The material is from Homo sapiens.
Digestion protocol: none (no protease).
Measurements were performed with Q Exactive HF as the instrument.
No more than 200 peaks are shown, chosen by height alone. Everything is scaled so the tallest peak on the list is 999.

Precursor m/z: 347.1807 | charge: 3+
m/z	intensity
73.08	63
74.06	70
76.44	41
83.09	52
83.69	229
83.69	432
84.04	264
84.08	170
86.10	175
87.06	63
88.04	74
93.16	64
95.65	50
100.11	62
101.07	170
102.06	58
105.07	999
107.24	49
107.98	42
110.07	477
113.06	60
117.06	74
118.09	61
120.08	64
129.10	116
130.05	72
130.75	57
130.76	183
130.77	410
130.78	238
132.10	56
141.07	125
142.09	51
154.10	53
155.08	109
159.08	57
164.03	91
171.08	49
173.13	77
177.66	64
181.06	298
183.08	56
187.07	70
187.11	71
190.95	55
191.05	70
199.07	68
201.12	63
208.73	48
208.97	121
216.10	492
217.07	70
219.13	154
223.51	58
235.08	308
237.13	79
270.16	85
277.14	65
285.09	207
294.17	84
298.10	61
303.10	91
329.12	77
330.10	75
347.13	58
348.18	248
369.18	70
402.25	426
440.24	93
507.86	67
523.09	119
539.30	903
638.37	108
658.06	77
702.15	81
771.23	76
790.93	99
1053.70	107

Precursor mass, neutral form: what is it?
In daltons, 1038.520, from (m/z − 1.00728) × 3.

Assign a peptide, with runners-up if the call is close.
1) SQADVHRQV: near certain, 99%

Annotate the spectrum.
y4 (539.30), b2 (216.10), immonium H (110.07), y3 (402.25), immonium Q-NH3 (84.04), immonium Q (101.07), y5 (638.37), y4++ (270.16), immonium D (88.04), b2-NH3 (199.07), y1 (118.09)

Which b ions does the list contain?
b2.